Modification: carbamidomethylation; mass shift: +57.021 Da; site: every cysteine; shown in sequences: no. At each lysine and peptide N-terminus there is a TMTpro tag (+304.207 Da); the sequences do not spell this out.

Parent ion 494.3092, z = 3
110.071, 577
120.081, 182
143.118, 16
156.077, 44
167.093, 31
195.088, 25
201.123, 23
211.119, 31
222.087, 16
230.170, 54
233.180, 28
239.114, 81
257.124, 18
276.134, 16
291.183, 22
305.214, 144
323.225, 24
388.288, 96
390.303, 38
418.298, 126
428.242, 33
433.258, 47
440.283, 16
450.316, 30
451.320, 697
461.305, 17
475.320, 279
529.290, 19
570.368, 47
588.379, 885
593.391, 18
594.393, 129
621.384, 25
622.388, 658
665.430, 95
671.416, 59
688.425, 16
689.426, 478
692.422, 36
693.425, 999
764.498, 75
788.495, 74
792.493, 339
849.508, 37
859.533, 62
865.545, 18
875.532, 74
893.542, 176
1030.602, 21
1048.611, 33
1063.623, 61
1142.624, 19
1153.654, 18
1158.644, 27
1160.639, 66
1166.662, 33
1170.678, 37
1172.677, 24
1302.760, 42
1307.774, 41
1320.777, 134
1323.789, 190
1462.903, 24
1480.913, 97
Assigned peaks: 451.320 [y1]; 588.379 [y2]; 689.426 [y3]; 788.495 [y4]; 859.533 [y5]; 1063.623 [y7]; 418.298 [b1]; 475.320 [b2]; 622.388 [b3]; 693.425 [b4]; 792.493 [b5]; 893.542 [b6]; 1030.602 [b7]; 570.368 [y2-H2O]; 671.416 [y3-H2O]; 875.532 [b6-H2O]; 390.303 [a1]; 594.393 [a3]; 665.430 [a4]; 764.498 [a5]; 865.545 [a6]; 1480.913 [p]; 201.123 [int(VT)]; 211.119 [int(TH-CO)]; 239.114 [int(TH)]; 276.134 [int(GFA)]; 110.071 [imm H]; 120.081 [imm F]; 305.214 [intact tag]
Leading candidate: LGFAVTHK, confident
Modifications: only the fixed ones | Formula: C57[13C]14H115N13[15N]4O16 | Calculated mass: 1479.9059 Da | Error: -0.1 ppm | Backbone bonds with an ion: 7 of 7 | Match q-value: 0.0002 | Order not fixed by the main ion series: none

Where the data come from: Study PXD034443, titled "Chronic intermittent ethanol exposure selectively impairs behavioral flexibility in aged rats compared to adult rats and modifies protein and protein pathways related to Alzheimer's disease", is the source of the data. Taxonomy: Rattus norvegicus. Recorded for this sample: material: hippocampus; time: young adult (8 weeks old at start); tmt mix: ethanol gavage and water gavage rats; fraction: 21. The digestion used trypsin. The mass spectrometer was Q Exactive HF.